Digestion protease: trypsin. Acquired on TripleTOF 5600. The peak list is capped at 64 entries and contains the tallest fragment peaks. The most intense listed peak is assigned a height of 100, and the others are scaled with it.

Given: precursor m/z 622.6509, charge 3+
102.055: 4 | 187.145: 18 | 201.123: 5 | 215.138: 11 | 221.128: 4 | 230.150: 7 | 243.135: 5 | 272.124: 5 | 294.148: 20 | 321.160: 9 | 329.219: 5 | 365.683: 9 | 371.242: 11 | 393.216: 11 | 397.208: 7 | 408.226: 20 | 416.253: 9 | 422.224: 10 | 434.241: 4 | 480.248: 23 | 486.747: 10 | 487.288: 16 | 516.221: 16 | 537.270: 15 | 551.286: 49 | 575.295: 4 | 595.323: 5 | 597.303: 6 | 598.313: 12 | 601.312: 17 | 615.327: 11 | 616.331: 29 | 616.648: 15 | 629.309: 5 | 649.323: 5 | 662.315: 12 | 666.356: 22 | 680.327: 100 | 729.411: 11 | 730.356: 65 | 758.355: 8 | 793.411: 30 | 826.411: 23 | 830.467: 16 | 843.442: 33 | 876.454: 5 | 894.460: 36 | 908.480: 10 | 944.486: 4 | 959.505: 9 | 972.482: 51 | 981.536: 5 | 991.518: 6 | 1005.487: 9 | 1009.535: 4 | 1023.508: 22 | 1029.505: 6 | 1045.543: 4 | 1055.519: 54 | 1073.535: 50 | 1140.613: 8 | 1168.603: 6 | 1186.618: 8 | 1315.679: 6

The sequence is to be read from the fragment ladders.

Precursor at m/z 622.6509 and 3+, hence neutral mass 1864.931 Da.

y-ion series, C-terminus onward, starting at 19.018 (water plus a proton):
y2 294.148: +275.130 = a gap consistent with F + Q, or K + M(+15.99)
y3 393.216: +99.068 = V
y4 480.248: +87.032 = S
y5 551.286: +71.038 = A
y6 680.327: +129.041 = E
y7 793.411: +113.084 = L/I
y8 894.460: +101.049 = T
y9 1023.508: +129.048 = E
Difference between MH+ and the last y ion: 842.43 = a stretch of undetermined residues

b-ion series, N-terminus onward, starting at 1.007 (a proton):
b2 215.138: +214.131 = a gap consistent with L/I + T
b3 371.242: +156.104 = R
b5 615.327: +244.085 = a gap consistent with D + E, or M(+15.99) + P
b6 730.356: +115.029 = D
b7 843.442: +113.086 = L/I
b8 972.482: +129.040 = E
b9 1073.535: +101.053 = T
b10 1186.618: +113.083 = L/I
b11 1315.679: +129.061 = E

What the steps support is (214.131 Da)R(244.085 Da)DLETLEASV(275.130 Da); they leave the rest open. Leu and Ile weigh the same, so both are written L.

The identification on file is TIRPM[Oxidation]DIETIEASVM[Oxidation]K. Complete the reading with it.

214.131 Da is TI, whose residues add up to 214.132.
244.085 Da is PM[Oxidation], whose residues add up to 244.088.
275.130 Da is M[Oxidation]K, whose residues add up to 275.130.
Total: 1864.927 Da calculated, 1864.931 Da from the precursor.

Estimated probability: 99%
Peak annotations: {"imm. E": 102.055, "a2": 187.145, "b2": 215.138, "y2-CH4SO": 230.150, "IE internal": 243.135, "y2": 294.148, "y3-CH4SO": 329.219, "b6(2+)": 365.683, "b3": 371.242, "y3": 393.216, "y7(2+)": 397.208, "y4-CH4SO": 416.253, "b7(2+)": 422.224, "y4": 480.248, "b8(2+)": 486.747, "y5-CH4SO": 487.288, "RPM[Oxidation]D internal": 516.221, "b9(2+)": 537.270, "y5": 551.286, "b5": 615.327, "y6-CH4SO": 616.331, "p-H2O(3+)": 616.648, "b11-H2O(2+)": 649.323, "y6-H2O": 662.315, "b6-CH4SO": 666.356, "y6": 680.327, "y7-CH4SO": 729.411, "b6": 730.356, "y7": 793.411, "y14(2+)": 826.411, "y8-CH4SO": 830.467, "b7": 843.442, "y8-H2O": 876.454, "y8": 894.460, "b8-CH4SO": 908.480, "a8": 944.486, "y9-CH4SO": 959.505, "b8": 972.482, "y9-H2O": 1005.487, "b9-CH4SO": 1009.535, "y9": 1023.508, "a9": 1045.543, "b9-H2O": 1055.519, "b9": 1073.535, "b10-H2O": 1168.603, "b10": 1186.618, "b11": 1315.679}